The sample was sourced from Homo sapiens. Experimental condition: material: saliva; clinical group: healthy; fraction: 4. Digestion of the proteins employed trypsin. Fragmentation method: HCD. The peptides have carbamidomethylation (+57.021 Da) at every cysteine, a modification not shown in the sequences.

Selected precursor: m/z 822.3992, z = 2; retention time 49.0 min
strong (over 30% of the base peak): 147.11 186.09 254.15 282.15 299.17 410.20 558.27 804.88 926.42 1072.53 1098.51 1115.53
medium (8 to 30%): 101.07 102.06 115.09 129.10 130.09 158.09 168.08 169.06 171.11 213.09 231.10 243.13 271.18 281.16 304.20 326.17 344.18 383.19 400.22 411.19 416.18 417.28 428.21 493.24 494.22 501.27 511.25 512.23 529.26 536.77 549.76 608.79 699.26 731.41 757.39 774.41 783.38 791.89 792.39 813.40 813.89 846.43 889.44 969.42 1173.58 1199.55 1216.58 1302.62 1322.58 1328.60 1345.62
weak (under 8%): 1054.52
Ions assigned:
- y1 +K, 147.11
- y2 +R(cit), 304.20
- y3 +L, 417.28
- y6 +QND, 774.41
- y7 +D, 889.44
- y9 +PE, 1115.53
- y9 2+, 558.27
- y10 +T, 1216.58
- y10 2+, 608.79
- y11 +E, 1345.62
- b2 +QG, 186.09
- b3 +I, 299.17
- b4 +E, 428.21
- b5 +T, 529.26
- y1-H2O, 129.10
- y1-NH3, 130.09
- y6-NH3, 757.39
- y9-NH3, 1098.51
- y9-NH3 2+, 549.76
- y10-NH3, 1199.55
- y11-NH3, 1328.60
- b2-H2O, 168.08
- b2-NH3, 169.06
- b3-H2O, 281.16
- b3-NH3, 282.15
- b4-H2O, 410.20
- b4-NH3, 411.19
- b5-H2O, 511.25
- b5-NH3, 512.23
- b12-H2O, 1322.58
- a1, 101.07
- a2, 158.09
- a3, 271.18
- a4, 400.22
- a5, 501.27
- precursor-H2O 2+, 813.40
- int GI, 171.11
- int ET-H2O, 213.09
- int ET, 231.10
- int IE, 243.13
- int IET-H2O, 326.17
- int IET, 344.18
- int PEDQND, 699.26
- E immonium, 102.06
- precursor-H2O 2+ iso1, 813.89
Putative peptide: QGIETPEDQNDLR(cit)K
Confidence in the match: 0.95
Mods: citrullination on R13; Molecular formula: C67H110N20O28; Monoisotopic mass: 1642.7798 Da; Matched intensity: 71%; Taxon: Homo sapiens; Residues the ladder does not order: Q1-G2, P6-E7, Q9-D11